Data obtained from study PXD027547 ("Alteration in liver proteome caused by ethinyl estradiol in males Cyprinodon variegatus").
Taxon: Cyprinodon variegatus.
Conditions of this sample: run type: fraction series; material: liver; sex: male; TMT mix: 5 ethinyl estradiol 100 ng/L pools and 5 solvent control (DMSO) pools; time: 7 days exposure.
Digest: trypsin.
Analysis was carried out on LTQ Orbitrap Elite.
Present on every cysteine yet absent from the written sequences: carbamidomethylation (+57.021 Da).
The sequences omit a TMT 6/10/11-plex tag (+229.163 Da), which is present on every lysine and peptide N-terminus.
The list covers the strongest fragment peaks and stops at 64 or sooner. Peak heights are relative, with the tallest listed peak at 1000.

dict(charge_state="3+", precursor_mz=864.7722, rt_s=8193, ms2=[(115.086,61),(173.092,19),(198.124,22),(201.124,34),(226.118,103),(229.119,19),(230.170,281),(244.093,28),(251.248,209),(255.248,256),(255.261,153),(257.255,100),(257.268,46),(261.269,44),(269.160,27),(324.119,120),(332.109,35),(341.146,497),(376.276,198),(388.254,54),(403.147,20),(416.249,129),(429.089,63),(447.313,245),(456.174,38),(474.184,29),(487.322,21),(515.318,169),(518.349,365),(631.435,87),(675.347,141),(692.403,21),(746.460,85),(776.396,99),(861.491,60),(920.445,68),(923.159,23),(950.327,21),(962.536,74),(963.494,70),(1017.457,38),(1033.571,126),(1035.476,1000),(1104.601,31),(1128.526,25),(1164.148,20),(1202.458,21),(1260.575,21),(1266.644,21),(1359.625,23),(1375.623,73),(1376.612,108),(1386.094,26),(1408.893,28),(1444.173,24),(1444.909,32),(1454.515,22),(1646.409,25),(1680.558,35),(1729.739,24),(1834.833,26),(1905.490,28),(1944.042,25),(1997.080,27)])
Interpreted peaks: 376.276 -> y1; 447.313 -> y2; 518.349 -> y3; 631.435 -> y4; 746.460 -> y5; 861.491 -> y6; 962.536 -> y7; 1033.571 -> y8; 1104.601 -> y9; 416.249 -> b1; 515.318 -> b2; 675.347 -> b3; 776.396 -> b4; 920.445 -> b6; 1035.476 -> b7; 1375.623 -> b10; 1017.457 -> b7-H2O; 388.254 -> a1; 487.322 -> a2; 173.092 -> internal-AT; 198.124 -> internal-PQ-CO; 201.124 -> internal-DL-CO; 226.118 -> internal-PQ; 229.119 -> internal-DL; 244.093 -> internal-QD; 332.109 -> internal-TDD; 341.146 -> internal-DPQ; 403.147 -> internal-ATDD; 456.174 -> internal-DPQD; 230.170 -> whole tag
Shortlist: {"WVCTSGDPQDLAATDDIAAK": "99%"}
Calculated monoisotopic mass: 2591.2943 Da
Backbone bonds with an ion: 16 of 19
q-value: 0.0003
Source protein: Urocanate hydratase (A0A3Q2CGQ3)
Location: 451-470
Precursor neutral mass: 2591.295 Da